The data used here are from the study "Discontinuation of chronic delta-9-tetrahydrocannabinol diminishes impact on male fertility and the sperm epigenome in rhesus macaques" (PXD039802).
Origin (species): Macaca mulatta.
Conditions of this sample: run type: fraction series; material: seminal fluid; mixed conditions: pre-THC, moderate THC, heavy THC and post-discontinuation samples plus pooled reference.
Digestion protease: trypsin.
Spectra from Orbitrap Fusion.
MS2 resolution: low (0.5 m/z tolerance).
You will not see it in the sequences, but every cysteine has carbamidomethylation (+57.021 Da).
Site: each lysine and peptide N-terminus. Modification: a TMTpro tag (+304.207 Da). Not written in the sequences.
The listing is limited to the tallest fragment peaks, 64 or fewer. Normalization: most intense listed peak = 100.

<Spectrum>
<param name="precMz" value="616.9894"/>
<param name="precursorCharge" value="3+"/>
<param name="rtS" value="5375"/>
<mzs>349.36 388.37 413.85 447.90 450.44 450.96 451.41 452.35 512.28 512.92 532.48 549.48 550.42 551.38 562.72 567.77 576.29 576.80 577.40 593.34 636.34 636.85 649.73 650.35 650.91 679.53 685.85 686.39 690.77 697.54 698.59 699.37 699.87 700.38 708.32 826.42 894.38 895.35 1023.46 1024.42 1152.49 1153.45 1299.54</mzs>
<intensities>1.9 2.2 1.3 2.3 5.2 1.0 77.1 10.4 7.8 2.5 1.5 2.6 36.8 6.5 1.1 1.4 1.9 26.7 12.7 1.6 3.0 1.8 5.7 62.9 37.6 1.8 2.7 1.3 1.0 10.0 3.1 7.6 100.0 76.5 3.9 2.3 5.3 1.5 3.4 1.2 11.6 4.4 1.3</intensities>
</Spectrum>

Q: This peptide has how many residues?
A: A total of 10 residues.

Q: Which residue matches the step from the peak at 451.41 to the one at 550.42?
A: Difference 99.01, in line with valine (V) (residue mass 99.07).

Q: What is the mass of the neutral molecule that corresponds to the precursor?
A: 1847.946 Da, which is the difference m/z − 1.00728 multiplied by 3.

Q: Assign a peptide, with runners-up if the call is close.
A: CGADWEEFVK (confidence 99%)

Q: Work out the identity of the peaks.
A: 447.90 = b5++ | 451.41 = y1 | 452.35 = y1 13C | 512.28 = b6++ | 550.42 = y2 | 551.38 = y2 13C | 576.80 = b7++ | 593.34 = b3 | 650.35 = b8++ | 697.54 = y3 | 698.59 = y3 13C | 699.87 = b9++ | 708.32 = b4 | 826.42 = y4 | 894.38 = b5 | 895.35 = b5 13C | 1023.46 = b6 | 1024.42 = b6 13C | 1152.49 = b7 | 1153.45 = b7 13C | 1299.54 = b8

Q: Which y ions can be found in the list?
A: y1, y2, y3 and y4.